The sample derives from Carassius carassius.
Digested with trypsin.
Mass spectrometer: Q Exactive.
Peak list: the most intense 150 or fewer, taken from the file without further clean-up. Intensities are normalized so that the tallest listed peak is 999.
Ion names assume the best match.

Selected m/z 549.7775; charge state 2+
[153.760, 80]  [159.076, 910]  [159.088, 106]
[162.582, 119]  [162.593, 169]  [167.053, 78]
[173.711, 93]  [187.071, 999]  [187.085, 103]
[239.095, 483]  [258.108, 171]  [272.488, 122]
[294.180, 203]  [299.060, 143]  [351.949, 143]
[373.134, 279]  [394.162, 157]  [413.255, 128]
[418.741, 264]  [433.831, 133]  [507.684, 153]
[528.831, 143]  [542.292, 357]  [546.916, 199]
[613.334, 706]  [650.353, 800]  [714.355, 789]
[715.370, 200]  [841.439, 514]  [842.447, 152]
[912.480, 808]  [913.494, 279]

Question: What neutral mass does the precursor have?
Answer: Result 1097.540 Da; calc: (m/z − 1.00728) × 2.

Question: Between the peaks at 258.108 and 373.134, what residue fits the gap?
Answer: The observed gap, 115.026, agrees with the residue mass of aspartate (D), 115.027.

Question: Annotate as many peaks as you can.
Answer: 159.076: a2+, 187.071: b2+, 258.108: b3+, 294.180: y2+, 373.134: b4+, 542.292: y4+, 613.334: y5+, 841.439: y7+, 842.447: y7+ iso1, 912.480: y8+

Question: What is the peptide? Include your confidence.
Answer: DAADIATFFK
Probability correct: 99%

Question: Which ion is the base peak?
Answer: The annotation at m/z 187.071 is b2+, which stands for the first 2 residues (DA), charge 1+.

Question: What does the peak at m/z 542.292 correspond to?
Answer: The peak at m/z 542.292 is assigned to y4+, which represents the last 4 residues (TFFK), charge 1+.